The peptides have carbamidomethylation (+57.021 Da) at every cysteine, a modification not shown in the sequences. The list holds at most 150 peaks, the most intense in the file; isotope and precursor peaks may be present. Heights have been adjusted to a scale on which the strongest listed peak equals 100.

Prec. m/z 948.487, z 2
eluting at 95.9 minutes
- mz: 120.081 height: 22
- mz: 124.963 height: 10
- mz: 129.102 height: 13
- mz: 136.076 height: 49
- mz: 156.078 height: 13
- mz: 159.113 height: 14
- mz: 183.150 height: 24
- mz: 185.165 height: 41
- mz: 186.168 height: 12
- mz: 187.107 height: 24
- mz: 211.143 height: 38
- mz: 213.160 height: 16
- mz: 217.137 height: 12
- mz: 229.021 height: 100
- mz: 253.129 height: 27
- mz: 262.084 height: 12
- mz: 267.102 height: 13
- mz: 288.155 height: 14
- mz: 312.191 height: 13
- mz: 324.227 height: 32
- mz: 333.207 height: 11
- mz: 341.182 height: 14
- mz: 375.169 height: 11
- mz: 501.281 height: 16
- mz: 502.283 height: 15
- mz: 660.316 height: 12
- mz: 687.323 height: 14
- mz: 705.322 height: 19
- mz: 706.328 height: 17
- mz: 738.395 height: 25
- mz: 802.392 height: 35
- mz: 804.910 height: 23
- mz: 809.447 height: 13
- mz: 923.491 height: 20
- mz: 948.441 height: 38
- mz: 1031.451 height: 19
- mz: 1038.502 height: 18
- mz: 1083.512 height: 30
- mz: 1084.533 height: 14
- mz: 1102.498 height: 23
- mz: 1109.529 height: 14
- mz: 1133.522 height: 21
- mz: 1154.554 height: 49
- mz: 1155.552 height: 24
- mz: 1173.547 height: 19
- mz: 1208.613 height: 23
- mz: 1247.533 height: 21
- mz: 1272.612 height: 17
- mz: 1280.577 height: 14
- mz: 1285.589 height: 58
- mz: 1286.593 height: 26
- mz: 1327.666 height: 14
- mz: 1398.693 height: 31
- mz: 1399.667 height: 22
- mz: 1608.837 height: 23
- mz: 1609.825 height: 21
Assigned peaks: 1285.589 is y11; 136.076 is Imm-Y; 1154.554 is y10; 324.227 is int. PLL; 1398.693 is y12; 1083.512 is y9; 1286.593 is y11 13C; 738.395 is y6; 1155.552 is y10 13C; 187.107 is b2; 804.910 is y14^2; 1608.837 is y14; 923.491 is y8; 159.113 is a2; 288.155 is b3; 129.102 is y1-H2O; 312.191 is int. TPL; 809.447 is y7; 333.207 is y3
Proposed peptide: SVTPLLMACNAYELSVK
P(correct): 0.99
Mods: only the fixed ones; Formula: C83H138N20O26S2; Theoretical neutral mass: 1894.9533 Da; Protein match: SURP and G-patch domain-containing protein 2 (SUGP2, Q8IX01); Residues: 439-455; Protein's organism: Homo sapiens
Further peaks fit a co-eluting peptide: NM(ox)ITGTAPLDGCILVVAANDGPM(ox)PQTR (3+, m/z 948.79): 262.084 is b2; 375.169 is b3; 501.281 is y4; 705.322 is b7; 802.392 is y7; 1031.451 is y9; 1102.498 is y10; 1247.533 is b12

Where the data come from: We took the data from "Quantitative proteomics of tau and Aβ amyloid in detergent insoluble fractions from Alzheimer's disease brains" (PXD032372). Organism of origin: Homo sapiens. Recorded for this sample: material: frontal cortex; clinical group: Alzheimer's disease. enzyme=trypsin. Precursors were fragmented using HCD; instrument: Orbitrap Eclipse.